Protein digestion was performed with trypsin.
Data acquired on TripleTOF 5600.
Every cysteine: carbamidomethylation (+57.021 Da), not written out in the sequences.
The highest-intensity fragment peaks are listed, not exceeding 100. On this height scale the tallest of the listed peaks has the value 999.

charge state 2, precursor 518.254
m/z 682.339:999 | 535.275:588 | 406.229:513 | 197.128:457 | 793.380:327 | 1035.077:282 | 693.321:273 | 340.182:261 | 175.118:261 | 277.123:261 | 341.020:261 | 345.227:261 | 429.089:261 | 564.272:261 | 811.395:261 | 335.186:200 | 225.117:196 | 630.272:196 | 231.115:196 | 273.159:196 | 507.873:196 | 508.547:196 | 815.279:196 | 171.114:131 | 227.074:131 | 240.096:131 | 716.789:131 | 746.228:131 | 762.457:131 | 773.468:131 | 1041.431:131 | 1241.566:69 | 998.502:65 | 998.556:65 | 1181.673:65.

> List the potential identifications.
[-17.0265]-QLEFEATSK
Confidence: 99%

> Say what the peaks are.
197.128: a2, 335.186: y3, 406.229: y4, 535.275: y5, 630.272: b5, 682.339: y6, 793.380: y7-H2O, 811.395: y7

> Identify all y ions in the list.
y3, y4, y5, y6 and y7.

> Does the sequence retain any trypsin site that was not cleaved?
No.

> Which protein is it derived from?
SSD domain-containing protein (A0A8D0Z467), residues 343 to 351; number of other genes with the same peptide: 14.